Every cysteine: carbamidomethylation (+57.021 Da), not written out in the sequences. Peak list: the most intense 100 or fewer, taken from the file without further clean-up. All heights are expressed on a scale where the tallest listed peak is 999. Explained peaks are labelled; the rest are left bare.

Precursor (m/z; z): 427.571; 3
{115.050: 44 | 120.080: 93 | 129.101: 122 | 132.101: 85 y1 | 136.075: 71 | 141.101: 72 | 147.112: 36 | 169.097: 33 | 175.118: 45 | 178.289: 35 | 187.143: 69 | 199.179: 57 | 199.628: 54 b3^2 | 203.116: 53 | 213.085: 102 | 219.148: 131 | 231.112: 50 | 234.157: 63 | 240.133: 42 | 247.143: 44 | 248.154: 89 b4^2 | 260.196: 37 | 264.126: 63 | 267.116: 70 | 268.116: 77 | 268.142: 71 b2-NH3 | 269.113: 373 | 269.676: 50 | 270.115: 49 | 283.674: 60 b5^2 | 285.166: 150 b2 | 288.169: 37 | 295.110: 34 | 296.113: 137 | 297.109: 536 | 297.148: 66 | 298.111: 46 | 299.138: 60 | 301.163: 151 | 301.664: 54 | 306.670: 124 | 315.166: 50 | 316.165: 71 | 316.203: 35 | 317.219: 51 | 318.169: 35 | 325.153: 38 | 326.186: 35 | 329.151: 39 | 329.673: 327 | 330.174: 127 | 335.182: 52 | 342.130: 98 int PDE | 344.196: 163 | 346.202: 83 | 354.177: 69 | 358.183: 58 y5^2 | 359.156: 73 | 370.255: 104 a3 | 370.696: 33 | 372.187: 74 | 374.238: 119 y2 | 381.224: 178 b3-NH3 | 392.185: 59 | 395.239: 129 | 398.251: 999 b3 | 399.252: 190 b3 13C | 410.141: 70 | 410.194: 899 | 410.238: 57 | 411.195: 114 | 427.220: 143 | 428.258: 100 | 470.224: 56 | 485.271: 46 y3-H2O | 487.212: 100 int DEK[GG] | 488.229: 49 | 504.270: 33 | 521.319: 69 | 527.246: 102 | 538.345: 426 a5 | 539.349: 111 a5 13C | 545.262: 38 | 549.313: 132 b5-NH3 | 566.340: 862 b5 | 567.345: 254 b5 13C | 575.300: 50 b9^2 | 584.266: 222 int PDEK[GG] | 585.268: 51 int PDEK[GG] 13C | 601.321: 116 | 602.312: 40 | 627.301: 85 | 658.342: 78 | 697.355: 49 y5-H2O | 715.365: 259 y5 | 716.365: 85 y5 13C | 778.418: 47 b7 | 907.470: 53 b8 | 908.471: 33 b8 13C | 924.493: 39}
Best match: QRLPAPDEK[GG]I
Confidence: 99%
PTMs: a diglycine remnant of ubiquitin on K9
Chemical formula: C55H93N17O18
Calculated monoisotopic mass: 1279.6884 Da
Matched intensity: 43%
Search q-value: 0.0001
Observed mass: 1279.691 Da
Order not shown by the fragments: Q1-R2, P6-D7

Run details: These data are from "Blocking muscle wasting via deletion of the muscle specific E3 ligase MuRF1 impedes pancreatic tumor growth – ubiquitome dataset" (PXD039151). Sample species: Mus musculus. Experimental condition: material: tibialis anterior muscle (pooled); extract: diGly (K-ε-GG) ubiquitin remnant peptide enrichment. Protease for the digest: trypsin. Tandem mass spectra were obtained on Orbitrap Fusion Lumos by means of HCD fragmentation.